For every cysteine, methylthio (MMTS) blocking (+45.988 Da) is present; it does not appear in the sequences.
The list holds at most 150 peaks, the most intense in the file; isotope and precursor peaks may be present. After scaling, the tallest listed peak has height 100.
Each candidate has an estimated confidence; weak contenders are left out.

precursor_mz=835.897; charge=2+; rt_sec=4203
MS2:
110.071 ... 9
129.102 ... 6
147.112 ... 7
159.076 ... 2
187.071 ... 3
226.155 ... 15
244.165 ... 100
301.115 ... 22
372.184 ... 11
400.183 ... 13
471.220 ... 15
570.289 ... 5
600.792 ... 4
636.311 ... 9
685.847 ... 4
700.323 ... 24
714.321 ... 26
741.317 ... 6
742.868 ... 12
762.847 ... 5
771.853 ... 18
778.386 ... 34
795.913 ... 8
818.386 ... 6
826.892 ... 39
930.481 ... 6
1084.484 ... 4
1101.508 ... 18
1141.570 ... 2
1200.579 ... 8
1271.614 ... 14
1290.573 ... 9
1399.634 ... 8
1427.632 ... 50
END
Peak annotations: 147.112 -> y1 +K | 244.165 -> y2 +P | 741.317 -> y6 | 1101.508 -> y9 +GFR | 1200.579 -> y10 +V | 600.792 -> y10^2+ | 1271.614 -> y11 +A | 636.311 -> y11^2+ | 685.847 -> y12^2+ +V | 742.868 -> y14^2+ +GG | 778.386 -> y15^2+ +A | 187.071 -> b2 +DA | 301.115 -> b4 +GG | 400.183 -> b5 +V | 471.220 -> b6 +A | 570.289 -> b7 +V | 930.481 -> b10 +GFR | 1141.570 -> b12 +PN | 1290.573 -> b13 +C | 1427.632 -> b14 +H | 714.321 -> b14^2+ | 762.847 -> b15^2+ +P | 129.102 -> y1-H2O | 226.155 -> y2-H2O | 1084.484 -> y9-NH3 | 159.076 -> a2 | 1399.634 -> a14 | 826.892 -> p-H2O^2+ | 110.071 -> H immonium
Shortlist:
  DAGGVAVGFRPNCHPK - high, 99%
Modified residues: only the fixed ones; Explained intensity: 87%; Cleavages seen: 11 of 15; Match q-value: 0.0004; Source protein: EGF-like domain-containing protein (HPBE_LOCUS12017, A0A183FUV5); Position in protein: 20-35; Taxon: Heligmosomoides polygyrus; Neutral mass: 1669.779 Da; Residues the ladder does not order: G8-R10, P11-N12

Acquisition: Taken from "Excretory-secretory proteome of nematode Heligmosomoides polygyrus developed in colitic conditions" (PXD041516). The biological material was derived from Heligmosomoides polygyrus bakeri. Enzyme used for proteolysis: trypsin. Acquisition instrument: LTQ Orbitrap Elite.